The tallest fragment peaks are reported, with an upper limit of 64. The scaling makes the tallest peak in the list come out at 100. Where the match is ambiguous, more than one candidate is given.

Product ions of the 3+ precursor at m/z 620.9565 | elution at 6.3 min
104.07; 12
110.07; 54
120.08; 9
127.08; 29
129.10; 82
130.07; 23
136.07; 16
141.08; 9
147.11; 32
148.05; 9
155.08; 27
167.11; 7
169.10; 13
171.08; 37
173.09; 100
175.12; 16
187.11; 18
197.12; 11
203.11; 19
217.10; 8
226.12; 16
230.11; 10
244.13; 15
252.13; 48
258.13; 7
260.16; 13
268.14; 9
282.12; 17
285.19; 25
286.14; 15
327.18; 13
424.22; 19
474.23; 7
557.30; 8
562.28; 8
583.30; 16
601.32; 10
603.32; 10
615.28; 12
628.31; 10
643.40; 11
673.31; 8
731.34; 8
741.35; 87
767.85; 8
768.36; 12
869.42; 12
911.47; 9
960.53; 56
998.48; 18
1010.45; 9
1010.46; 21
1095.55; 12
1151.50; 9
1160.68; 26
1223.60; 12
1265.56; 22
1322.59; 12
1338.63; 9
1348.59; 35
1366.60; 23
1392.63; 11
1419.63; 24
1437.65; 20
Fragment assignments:
y2 +PG 173.09
y3 +G 230.11
y5 +PP 424.22
b10 1151.50
b11 +N 1265.56
b12 +T 1366.60
b13 +A 1437.65
b14²⁺ +P 767.85
b12-H2O 1348.59
b13-H2O 1419.63
precursor-NH3³⁺ 615.28
PPG internal 252.13
H immonium 110.07
Peptide call: LTVASHEEM(+15.99)HNTAPPGPG (70%) or anything else (30%)
Precursor neutral mass: 1859.848 Da

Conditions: The digesting enzyme was trypsin.